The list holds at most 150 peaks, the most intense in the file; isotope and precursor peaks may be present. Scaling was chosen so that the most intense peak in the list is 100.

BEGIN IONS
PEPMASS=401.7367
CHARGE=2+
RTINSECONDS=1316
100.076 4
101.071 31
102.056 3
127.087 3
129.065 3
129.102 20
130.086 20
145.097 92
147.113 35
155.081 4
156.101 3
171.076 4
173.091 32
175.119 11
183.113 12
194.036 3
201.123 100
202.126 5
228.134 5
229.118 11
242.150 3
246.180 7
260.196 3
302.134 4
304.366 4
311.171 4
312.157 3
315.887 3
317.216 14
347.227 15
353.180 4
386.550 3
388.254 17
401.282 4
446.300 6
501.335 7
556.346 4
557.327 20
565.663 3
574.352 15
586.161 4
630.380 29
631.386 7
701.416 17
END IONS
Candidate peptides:
1) TAEIAGLK, possible
2) TAELAGLK, possible
Leucine and isoleucine cannot be told apart here.
Measured neutral mass: 801.459 Da
Peak identities (best match):
147.113: y1
260.196: y2
317.216: y3
388.254: y4
501.335: y5
630.380: y6
701.416: y7
173.091: b2
302.134: b3
129.102: y1-H2O
130.086: y1-NH3
155.081: b2-H2O
145.097: a2
101.071: internal AG-CO
129.065: internal AG
242.150: internal IAG
102.056: immonium E
631.386: y6 iso1

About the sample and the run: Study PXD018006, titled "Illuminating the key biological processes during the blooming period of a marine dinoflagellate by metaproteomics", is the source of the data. The sample was sourced from Prorocentrum donghaiense. Metaproteomic comparison of field-collected cells of the bloom-forming marine dinoflagellate Prorocentrum donghaiense at non-bloom, mid-bloom and late-bloom stages, asking how high biomass growth is sustained under low CO2 and inorganic nutrients. The deposited runs appear to be high-pH fractions of peptide samples. The sample: material: cells (field phytoplankton); setting: coastal sea, dinoflagellate bloom area; extract: tryptic peptides, high-pH reversed-phase fraction. For digestion, trypsin was used. Spectra from Q Exactive HF, fragmentation method HCD.